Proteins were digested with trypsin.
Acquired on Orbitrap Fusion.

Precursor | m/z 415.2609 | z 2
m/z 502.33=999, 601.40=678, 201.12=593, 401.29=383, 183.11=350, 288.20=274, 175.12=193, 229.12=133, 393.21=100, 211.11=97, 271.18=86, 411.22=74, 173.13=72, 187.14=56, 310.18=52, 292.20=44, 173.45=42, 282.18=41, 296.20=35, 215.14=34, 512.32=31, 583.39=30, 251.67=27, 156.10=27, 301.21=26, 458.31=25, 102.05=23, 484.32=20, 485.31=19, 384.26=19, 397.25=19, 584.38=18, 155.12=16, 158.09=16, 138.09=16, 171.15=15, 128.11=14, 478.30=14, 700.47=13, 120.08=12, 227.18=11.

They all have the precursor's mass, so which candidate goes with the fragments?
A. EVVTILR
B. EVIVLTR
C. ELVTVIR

A
Matched b and y fragment ions: 9 for A, 5 for B and 3 for C.

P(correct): 98%
Annotation: a1 at 102.05 | y1-NH3 at 158.09 | y1 at 175.12 | internal TI-CO at 187.14 | a2 at 201.12 | b2-H2O at 211.11 | internal TI at 215.14 | internal IL at 227.18 | b2 at 229.12 | y4++ at 251.67 | y2-NH3 at 271.18 | y2 at 288.20 | y5-H2O++ at 292.20 | y5++ at 301.21 | b3-H2O at 310.18 | y3-NH3 at 384.26 | y3 at 401.29 | b4-H2O at 411.22 | y4-H2O at 484.32 | y4-NH3 at 485.31 | y4 at 502.33 | y5-H2O at 583.39 | y5 at 601.40 | y6 at 700.47